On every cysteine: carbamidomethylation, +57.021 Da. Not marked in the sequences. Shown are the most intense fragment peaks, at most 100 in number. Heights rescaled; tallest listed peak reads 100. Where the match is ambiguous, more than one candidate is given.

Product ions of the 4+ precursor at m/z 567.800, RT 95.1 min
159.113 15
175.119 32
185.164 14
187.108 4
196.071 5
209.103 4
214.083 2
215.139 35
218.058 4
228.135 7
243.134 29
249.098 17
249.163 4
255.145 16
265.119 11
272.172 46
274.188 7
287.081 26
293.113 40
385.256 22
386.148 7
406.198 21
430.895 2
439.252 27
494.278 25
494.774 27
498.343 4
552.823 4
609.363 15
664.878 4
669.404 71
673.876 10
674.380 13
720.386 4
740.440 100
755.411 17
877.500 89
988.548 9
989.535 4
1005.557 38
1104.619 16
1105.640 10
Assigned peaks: y1 +R = 175.119; y2 +P = 272.172; y3 +L = 385.256; y4 +I = 498.343; y6 +GN = 669.404; y7 +A = 740.440; y8 +H = 877.500; y8^2 = 439.252; y9 +Q = 1005.557; y10 +V = 1104.619; y10^2 = 552.823; y11^2 +L = 609.363; y12^2 +E = 673.876; y13^2 +Y = 755.411; b2 +GC = 218.058; y2-NH3 = 255.145; y9-NH3^2 = 494.774; y12-H2O^2 = 664.878; b3-H2O = 287.081; b4-H2O = 386.148; internal SV-CO = 159.113; internal SV = 187.108; internal HA = 209.103; internal IE-CO = 215.139; internal VQ = 228.135; internal IE = 243.134; internal YE-CO = 265.119; internal YE = 293.113; internal ELY = 406.198; y12^2 13C = 674.380
Possible identities: {"GCSVIELYELVQHAGNILPR": 0.99}
Modified residues: only the fixed ones
Formula: C100H162N28O30S
Bond coverage: 13 of 19
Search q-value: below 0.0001
Observed mass: 2267.171 Da
Order not fixed by the main ion series: G1-C2, S3-L7, G15-N16

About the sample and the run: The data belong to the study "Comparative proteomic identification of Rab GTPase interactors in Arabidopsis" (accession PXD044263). Derived from Arabidopsis thaliana. Sample conditions: strain: Col-0; material: roots; treatment: naphthyl acetic acid; dose: 5 µM; time: 3 days after treatment (17 days growth); medium: 0.3x Murashige and Skoog, 1% sucrose, liquid; extract: anti-GFP co-immunoprecipitation of crosslinked microsomes. The protease here was trypsin. What were the spectra measured on? Q Exactive.